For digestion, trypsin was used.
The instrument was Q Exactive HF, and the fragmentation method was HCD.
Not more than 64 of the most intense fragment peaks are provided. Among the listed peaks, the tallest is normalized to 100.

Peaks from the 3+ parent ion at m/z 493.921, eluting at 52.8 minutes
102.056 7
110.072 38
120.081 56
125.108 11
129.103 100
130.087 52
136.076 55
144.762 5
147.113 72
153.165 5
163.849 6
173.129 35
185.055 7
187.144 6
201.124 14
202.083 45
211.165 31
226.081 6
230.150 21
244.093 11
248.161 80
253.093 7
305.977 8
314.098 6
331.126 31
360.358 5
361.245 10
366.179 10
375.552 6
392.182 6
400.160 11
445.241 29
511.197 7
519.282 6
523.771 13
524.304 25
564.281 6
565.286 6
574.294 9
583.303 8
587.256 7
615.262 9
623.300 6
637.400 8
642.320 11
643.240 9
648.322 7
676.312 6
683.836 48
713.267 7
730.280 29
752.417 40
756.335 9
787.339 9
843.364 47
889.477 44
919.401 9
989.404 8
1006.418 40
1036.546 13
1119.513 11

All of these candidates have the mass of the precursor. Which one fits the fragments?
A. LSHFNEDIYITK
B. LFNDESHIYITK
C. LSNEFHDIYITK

It is C, LSNEFHDIYITK. In terms of matched b and y ions, the counts are 10 for A, 8 for B and 14 for C.

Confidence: confident
What each peak is: y1 147.11, y2 248.16, y3 361.25, y4 524.30, y5 637.40, y6 752.42, y7 889.48, y7++ 445.24, y8 1036.55, y9++ 583.30, y11++ 683.84, b2 201.12, b7 843.36, b9 1119.51, y1-H2O 129.10, y1-NH3 130.09, y2-H2O 230.15, y9-H2O++ 574.29, a2 173.13, SN internal 202.08, NE-H2O internal 226.08, NE internal 244.09, HD internal 253.09, SNE internal 331.13, HDI internal 366.18, DIY internal 392.18, FHD internal 400.16, immonium E 102.06, immonium H 110.07, immonium F 120.08, immonium Y 136.08